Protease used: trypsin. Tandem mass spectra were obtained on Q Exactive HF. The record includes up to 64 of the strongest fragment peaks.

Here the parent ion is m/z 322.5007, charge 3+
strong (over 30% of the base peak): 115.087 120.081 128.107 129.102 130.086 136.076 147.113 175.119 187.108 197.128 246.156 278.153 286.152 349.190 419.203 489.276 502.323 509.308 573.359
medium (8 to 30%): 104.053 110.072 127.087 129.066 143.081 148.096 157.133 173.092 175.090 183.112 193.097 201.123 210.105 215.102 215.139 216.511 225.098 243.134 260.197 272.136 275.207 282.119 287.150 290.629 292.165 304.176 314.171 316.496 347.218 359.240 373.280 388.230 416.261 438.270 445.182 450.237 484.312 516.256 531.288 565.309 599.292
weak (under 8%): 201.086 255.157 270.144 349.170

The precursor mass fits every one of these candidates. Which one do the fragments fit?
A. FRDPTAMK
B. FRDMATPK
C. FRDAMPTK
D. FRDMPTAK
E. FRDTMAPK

(A)

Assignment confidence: very high
Assigned peaks:
M immonium 104.05
F immonium 120.08
y1-H2O 129.10
y1-NH3 130.09
y1 147.11
b3²⁺ 210.11
internal PTA 270.14
y2 278.15
b2-NH3 287.15
b2 304.18
p-H2O³⁺ 316.50
y3 349.19
b3 419.20
y4 450.24
b4 516.26
b5-H2O 599.29